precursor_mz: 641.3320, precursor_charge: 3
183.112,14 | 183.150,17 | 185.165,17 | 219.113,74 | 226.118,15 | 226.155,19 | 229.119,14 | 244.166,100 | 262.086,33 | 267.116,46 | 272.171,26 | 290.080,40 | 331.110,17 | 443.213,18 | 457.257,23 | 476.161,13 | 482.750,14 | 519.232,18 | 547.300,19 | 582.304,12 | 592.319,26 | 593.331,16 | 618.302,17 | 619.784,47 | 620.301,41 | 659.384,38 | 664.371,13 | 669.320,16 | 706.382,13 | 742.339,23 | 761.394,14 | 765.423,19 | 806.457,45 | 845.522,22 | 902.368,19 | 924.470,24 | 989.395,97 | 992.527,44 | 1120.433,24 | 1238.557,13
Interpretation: RDGKYPAGFMDVVEIPK
Confidence in the match: 90%
PTMs: none
Calculated mass: 1920.9768 Da
Cleavages seen: 4 of 16
Neutral mass: 1920.974 Da
Residues whose order the peaks leave open: R1-K4, Y5-D11, V13-I15, P16-K17
Matched peaks:
183.112,14 unknown | 183.150,17 unknown | 185.165,17 unknown | 219.113,74 unknown | 226.118,15 unknown | 226.155,19 y2-H2O | 229.119,14 unknown | 244.166,100 y2 | 262.086,33 unknown | 267.116,46 unknown | 272.171,26 unknown | 290.080,40 unknown | 331.110,17 unknown | 443.213,18 unknown | 457.257,23 b4 | 476.161,13 unknown | 482.750,14 unknown | 519.232,18 unknown | 547.300,19 unknown | 582.304,12 unknown | 592.319,26 unknown | 593.331,16 unknown | 618.302,17 unknown | 619.784,47 b11^2+ | 620.301,41 unknown | 659.384,38 unknown | 664.371,13 unknown | 669.320,16 b12^2+ | 706.382,13 unknown | 742.339,23 unknown | 761.394,14 unknown | 765.423,19 unknown | 806.457,45 unknown | 845.522,22 unknown | 902.368,19 unknown | 924.470,24 unknown | 989.395,97 unknown | 992.527,44 unknown | 1120.433,24 unknown | 1238.557,13 b11
Probably mixed in: YMSC(cam)C(cam)LMYR, 2+, precursor 642.26. Ions: y4 582.304, y5 742.339, y6 902.368, y7 989.395

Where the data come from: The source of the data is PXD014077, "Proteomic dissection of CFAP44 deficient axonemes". organism=Leishmania mexicana MHOM/GT/2001/U1103. The sample: strain: MHOM/GT/2001/U1103 Cas9 T7; material: flagellar skeletons (axonemes) of promastigotes; genotype: parental (Cas9 T7); extract: detergent- and salt-insoluble flagellar skeleton fraction. Protease used: trypsin. Spectra were recorded on Q Exactive using HCD fragmentation.